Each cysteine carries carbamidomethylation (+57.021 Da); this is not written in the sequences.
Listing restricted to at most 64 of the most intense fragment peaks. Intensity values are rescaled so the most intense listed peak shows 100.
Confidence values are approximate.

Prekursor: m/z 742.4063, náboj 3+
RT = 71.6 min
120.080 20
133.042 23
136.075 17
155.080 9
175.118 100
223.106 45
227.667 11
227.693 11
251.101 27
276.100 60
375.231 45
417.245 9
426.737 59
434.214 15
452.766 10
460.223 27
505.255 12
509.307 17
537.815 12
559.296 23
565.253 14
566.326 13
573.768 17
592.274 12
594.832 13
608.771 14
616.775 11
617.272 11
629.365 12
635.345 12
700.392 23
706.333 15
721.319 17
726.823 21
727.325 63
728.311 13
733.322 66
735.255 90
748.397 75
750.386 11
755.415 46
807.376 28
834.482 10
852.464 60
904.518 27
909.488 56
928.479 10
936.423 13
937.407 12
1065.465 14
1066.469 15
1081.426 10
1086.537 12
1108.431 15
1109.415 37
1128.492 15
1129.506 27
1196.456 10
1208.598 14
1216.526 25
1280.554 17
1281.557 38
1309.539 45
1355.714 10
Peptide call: VVGPGPAAIAALGGGGAGPPVVGGGGGR
Chance of being right: 90%
PTMs: none; Molecular formula: C97H161N31O29; Monoisotopic mass: 2224.2076 Da; Mass error: -4.7 ppm; Protein match: Oxysterol-binding protein 1 (OSBP, P22059); Observed mass: 2224.197 Da; Peptide ends: one end was not made by the enzyme; Residues whose order the peaks leave open: V1-A11, G13-A17, P20-V21
Matched peaks:
175.118	y_1
426.737	y_10(2+)
460.223	y_6
559.296	y_7
755.415	y_9
852.464	y_10
904.518	b_11
909.488	y_11
928.479	y_24-17(2+)
1208.598	y_16

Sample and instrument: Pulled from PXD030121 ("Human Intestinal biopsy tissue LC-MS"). Sample origin: Homo sapiens. Experimental condition: material: colon biopsy tissue; clinical group: severe ulcerative colitis; treatment: none (no infliximab history). The proteins had been digested by trypsin. Data were collected with HCD fragmentation on Orbitrap Exploris 480.